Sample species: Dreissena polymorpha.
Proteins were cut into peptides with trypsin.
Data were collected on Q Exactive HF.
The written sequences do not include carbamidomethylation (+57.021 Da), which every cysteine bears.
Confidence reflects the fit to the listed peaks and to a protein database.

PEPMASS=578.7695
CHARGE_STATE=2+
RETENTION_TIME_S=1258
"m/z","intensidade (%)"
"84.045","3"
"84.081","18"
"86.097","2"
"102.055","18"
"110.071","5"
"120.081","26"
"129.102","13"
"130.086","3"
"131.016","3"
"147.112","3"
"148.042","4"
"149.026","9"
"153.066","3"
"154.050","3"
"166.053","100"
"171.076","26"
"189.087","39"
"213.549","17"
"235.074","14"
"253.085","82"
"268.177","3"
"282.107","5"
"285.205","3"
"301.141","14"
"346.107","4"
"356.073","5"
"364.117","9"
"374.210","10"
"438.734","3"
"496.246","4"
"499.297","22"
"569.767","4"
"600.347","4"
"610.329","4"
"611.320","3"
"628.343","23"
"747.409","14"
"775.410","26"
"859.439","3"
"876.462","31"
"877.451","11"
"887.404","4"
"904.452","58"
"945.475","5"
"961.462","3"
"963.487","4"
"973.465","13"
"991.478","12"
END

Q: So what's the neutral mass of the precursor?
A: From (m/z − 1.00728) × 2 we get 1155.524 Da.

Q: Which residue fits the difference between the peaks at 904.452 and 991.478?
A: The step is 87.026; serine (S) has residue mass 87.032 and matches it.

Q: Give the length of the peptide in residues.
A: Number of residues: 9.

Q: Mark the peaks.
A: 166.053 (y1 +M(+15.99)), 253.085 (y2 +S), 285.205 (b2 +KR), 499.297 (b4 +VD), 628.343 (b5 +E), 775.410 (b6 +F), 904.452 (b7 +E), 991.478 (b8 +S), 496.246 (b8²⁺), 148.042 (y1-H2O), 189.087 (y2-CH4SO), 235.074 (y2-H2O), 364.117 (y3-H2O), 268.177 (b2-NH3), 610.329 (b5-H2O), 611.320 (b5-NH3), 973.465 (b8-H2O), 600.347 (a5), 876.462 (a7), 963.487 (a8), 569.767 (precursor-H2O²⁺), 84.045 (imm E-H2O), 84.081 (imm K-NH3), 102.055 (imm E), 120.081 (imm F)

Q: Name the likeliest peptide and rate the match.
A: KRVDEFESM(+15.99)
Confidence: 0.99

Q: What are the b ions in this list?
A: b2, b4, b5, b6, b7 and b8.

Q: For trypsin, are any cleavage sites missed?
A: Cleavage was missed after K1 and R2, for a total of 2.